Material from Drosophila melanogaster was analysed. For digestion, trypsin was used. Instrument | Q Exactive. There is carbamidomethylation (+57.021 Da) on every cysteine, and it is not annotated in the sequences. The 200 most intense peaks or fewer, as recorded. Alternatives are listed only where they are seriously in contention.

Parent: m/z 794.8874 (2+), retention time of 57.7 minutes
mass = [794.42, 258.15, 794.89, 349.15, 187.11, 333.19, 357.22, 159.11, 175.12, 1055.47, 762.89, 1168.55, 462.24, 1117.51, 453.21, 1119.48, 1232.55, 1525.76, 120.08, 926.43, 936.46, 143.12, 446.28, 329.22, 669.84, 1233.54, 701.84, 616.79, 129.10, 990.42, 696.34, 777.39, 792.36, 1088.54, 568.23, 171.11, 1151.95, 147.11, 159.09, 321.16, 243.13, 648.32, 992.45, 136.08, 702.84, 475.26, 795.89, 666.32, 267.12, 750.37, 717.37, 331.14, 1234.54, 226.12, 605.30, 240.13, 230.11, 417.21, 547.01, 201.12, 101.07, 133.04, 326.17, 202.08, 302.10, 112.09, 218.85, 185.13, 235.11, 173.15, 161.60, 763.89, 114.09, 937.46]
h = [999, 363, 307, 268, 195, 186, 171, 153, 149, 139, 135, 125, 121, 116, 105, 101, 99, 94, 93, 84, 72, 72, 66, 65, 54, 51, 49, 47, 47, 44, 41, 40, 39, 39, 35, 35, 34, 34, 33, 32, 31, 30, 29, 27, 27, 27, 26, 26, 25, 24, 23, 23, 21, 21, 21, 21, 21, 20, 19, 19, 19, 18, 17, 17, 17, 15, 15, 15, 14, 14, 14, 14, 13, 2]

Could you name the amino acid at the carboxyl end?
R (arginine).

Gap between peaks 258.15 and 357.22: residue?
With a residue mass of 99.07, valine (V) matches the gap of 99.07.

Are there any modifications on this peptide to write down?
Yes. Mods: oxidation on M8.

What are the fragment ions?
y_1 at 175.12 | y_3 at 453.21 | y_4 at 568.23 | y_5 at 696.34 | y_7 at 990.42 | y_8 at 1119.48 | y_9 at 1232.55 | y_9²⁺ at 616.79 | y_10²⁺ at 666.32 | y_11²⁺ at 701.84 | b_2 at 187.11 | b_3 at 258.15 | b_4 at 357.22 | y_7-CH4SO at 926.43 | y_11-CH4SO²⁺ at 669.84 | b_3-H2O at 240.13 | a_2 at 159.11 | a_4 at 329.22 | prec-CH4SO²⁺ at 762.89 | prec²⁺ at 794.89 | internal VA-CO at 143.12 | internal VA at 171.11 | internal IE at 243.13 | R-NH3 immonium at 112.09 | F immonium at 120.08 | Y immonium at 136.08

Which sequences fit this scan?
SVAVIEFM(+15.99)KDYDR, very high

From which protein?
GH12158p (anon-WO0140519.42, Q9VFT7), residues 528 to 540.

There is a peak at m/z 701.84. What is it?
The signal at m/z 701.84 corresponds to y_11²⁺, namely the last 11 residues (AVIEFMKDYDR), charge 2+.

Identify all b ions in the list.
b2, b3 and b4.

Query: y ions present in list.
y1, y3, y4, y5, y7, y8, y9, y10 and y11.